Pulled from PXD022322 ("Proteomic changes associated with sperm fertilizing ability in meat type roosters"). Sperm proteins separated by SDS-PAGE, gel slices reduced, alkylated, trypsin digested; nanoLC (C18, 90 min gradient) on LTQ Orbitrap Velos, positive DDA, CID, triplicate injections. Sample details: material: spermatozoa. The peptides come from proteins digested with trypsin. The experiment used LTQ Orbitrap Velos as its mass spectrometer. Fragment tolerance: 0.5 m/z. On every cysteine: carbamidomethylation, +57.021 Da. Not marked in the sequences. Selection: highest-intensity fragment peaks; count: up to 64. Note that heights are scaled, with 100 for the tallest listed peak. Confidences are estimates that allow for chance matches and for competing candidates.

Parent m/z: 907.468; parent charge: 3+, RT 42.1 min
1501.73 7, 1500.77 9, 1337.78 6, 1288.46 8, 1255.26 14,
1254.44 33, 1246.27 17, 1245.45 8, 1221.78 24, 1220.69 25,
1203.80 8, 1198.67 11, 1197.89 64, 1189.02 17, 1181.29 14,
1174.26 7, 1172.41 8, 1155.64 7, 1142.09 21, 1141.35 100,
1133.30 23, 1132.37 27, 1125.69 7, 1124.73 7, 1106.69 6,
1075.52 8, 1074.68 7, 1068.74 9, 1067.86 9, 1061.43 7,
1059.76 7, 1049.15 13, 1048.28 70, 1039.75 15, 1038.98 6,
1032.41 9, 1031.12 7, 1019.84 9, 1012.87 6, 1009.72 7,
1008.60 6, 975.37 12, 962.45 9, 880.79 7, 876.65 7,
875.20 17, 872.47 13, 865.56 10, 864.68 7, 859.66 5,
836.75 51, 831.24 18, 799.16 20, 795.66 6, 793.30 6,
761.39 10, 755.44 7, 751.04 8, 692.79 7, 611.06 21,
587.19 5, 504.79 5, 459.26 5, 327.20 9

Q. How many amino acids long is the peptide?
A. 24 residues long.

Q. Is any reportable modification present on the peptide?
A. No.

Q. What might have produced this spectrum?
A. NVIIWGNHSSTQYPDVNHAKVNVK
Match probability: 99%

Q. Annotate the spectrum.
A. 327.20 [b3], 459.26 [y4], 587.19 [y5], 611.06 [y11^2+], 751.04 [b13^2+], 761.39 [y20^3+], 795.66 [y7], 836.75 [y22^3+], 962.45 [y17^2+], 1008.60 [y9], 1019.84 [y18^2+], 1032.41 [b18^2+], 1038.98 [y19-H2O^2+], 1048.28 [y19^2+], 1067.86 [b19^2+], 1106.69 [y10-NH3], 1141.35 [y20^2+], 1181.29 [b21^2+], 1197.89 [y21^2+], 1220.69 [y11], 1221.78 [y11 isotope], 1254.44 [y22^2+], 1337.78 [b12], 1500.77 [b13], 1501.73 [b13 isotope]

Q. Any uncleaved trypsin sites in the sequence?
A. 1, namely after K20.

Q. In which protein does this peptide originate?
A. Malate dehydrogenase, cytoplasmic (MDH1, Q5ZME2), residues 180 to 203.

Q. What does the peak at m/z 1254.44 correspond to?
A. m/z 1254.44 is identified as y22^2+, representing the last 22 residues (IIWGNHSSTQYPDVNHAKVNVK), charge 2+.